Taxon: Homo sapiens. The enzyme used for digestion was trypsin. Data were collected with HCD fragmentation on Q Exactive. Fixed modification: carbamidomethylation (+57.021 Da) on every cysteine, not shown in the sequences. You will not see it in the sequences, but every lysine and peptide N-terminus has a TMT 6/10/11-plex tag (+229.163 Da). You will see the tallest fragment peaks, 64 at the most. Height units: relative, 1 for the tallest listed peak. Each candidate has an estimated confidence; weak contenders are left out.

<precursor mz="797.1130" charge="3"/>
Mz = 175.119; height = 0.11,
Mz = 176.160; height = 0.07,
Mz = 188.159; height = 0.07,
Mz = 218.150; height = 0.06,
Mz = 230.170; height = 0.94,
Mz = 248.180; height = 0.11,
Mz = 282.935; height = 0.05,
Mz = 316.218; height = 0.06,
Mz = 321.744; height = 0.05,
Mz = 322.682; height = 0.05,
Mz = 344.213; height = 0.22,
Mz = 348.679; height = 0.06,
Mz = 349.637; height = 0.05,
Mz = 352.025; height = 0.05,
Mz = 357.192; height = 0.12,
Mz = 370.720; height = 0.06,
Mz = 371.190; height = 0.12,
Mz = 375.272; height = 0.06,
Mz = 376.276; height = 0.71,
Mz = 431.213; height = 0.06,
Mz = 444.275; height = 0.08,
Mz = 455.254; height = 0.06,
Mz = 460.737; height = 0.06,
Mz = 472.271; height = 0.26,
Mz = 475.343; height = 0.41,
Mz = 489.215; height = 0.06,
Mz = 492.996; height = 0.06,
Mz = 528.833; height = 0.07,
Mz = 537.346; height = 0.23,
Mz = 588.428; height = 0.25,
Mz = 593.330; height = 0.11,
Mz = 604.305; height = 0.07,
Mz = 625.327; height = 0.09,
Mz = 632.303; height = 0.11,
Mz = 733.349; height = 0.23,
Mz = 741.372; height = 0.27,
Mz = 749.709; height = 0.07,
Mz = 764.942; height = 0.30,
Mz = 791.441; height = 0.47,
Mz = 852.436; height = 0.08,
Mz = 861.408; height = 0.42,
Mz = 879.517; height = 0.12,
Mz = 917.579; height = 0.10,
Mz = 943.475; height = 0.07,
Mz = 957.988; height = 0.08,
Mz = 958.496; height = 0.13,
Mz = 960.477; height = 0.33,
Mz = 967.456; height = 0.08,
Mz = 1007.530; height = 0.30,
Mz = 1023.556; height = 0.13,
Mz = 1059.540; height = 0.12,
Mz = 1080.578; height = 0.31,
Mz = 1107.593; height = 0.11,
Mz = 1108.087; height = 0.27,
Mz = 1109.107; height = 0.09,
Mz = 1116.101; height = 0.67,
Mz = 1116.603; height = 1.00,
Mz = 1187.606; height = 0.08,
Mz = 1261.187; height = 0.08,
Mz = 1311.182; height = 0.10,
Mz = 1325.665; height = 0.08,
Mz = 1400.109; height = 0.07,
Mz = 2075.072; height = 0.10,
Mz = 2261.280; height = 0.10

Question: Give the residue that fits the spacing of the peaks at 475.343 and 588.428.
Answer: Measured gap 113.085 versus residue mass 113.084: a match to leucine or isoleucine (L/I).

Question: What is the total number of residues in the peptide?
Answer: A total of 16 residues.

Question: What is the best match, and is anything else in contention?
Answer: NQCTQVVQERESLLVK [0.99]

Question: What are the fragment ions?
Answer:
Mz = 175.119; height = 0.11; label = n/a,
Mz = 176.160; height = 0.07; label = n/a,
Mz = 188.159; height = 0.07; label = n/a,
Mz = 218.150; height = 0.06; label = n/a,
Mz = 230.170; height = 0.94; label = cleaved tag,
Mz = 248.180; height = 0.11; label = n/a,
Mz = 282.935; height = 0.05; label = n/a,
Mz = 316.218; height = 0.06; label = a1,
Mz = 321.744; height = 0.05; label = n/a,
Mz = 322.682; height = 0.05; label = n/a,
Mz = 344.213; height = 0.22; label = b1,
Mz = 348.679; height = 0.06; label = n/a,
Mz = 349.637; height = 0.05; label = n/a,
Mz = 352.025; height = 0.05; label = n/a,
Mz = 357.192; height = 0.12; label = n/a,
Mz = 370.720; height = 0.06; label = n/a,
Mz = 371.190; height = 0.12; label = n/a,
Mz = 375.272; height = 0.06; label = n/a,
Mz = 376.276; height = 0.71; label = y1,
Mz = 431.213; height = 0.06; label = n/a,
Mz = 444.275; height = 0.08; label = a2,
Mz = 455.254; height = 0.06; label = n/a,
Mz = 460.737; height = 0.06; label = n/a,
Mz = 472.271; height = 0.26; label = b2,
Mz = 475.343; height = 0.41; label = y2,
Mz = 489.215; height = 0.06; label = int. CTQV,
Mz = 492.996; height = 0.06; label = n/a,
Mz = 528.833; height = 0.07; label = y7-NH3^2,
Mz = 537.346; height = 0.23; label = y7^2,
Mz = 588.428; height = 0.25; label = y3,
Mz = 593.330; height = 0.11; label = n/a,
Mz = 604.305; height = 0.07; label = a3,
Mz = 625.327; height = 0.09; label = n/a,
Mz = 632.303; height = 0.11; label = b3,
Mz = 733.349; height = 0.23; label = b4,
Mz = 741.372; height = 0.27; label = n/a,
Mz = 749.709; height = 0.07; label = n/a,
Mz = 764.942; height = 0.30; label = n/a,
Mz = 791.441; height = 0.47; label = parent-NH3^3,
Mz = 852.436; height = 0.08; label = n/a,
Mz = 861.408; height = 0.42; label = b5,
Mz = 879.517; height = 0.12; label = y13^2,
Mz = 917.579; height = 0.10; label = y6,
Mz = 943.475; height = 0.07; label = n/a,
Mz = 957.988; height = 0.08; label = b14^2,
Mz = 958.496; height = 0.13; label = b14^2 isotope,
Mz = 960.477; height = 0.33; label = b6,
Mz = 967.456; height = 0.08; label = n/a,
Mz = 1007.530; height = 0.30; label = b15^2,
Mz = 1023.556; height = 0.13; label = y15^2,
Mz = 1059.540; height = 0.12; label = b7,
Mz = 1080.578; height = 0.31; label = n/a,
Mz = 1107.593; height = 0.11; label = n/a,
Mz = 1108.087; height = 0.27; label = n/a,
Mz = 1109.107; height = 0.09; label = n/a,
Mz = 1116.101; height = 0.67; label = n/a,
Mz = 1116.603; height = 1.00; label = n/a,
Mz = 1187.606; height = 0.08; label = b8,
Mz = 1261.187; height = 0.08; label = n/a,
Mz = 1311.182; height = 0.10; label = n/a,
Mz = 1325.665; height = 0.08; label = n/a,
Mz = 1400.109; height = 0.07; label = n/a,
Mz = 2075.072; height = 0.10; label = n/a,
Mz = 2261.280; height = 0.10; label = n/a

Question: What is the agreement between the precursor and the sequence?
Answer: Theory gives m/z 797.1140; the error is then -1.2 ppm.

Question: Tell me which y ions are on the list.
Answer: y1, y2, y3, y6, y7, y13 and y15.

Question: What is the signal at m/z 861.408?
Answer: For m/z 861.408, the assignment is b5: the first 5 residues (NQCTQ), charge 1+.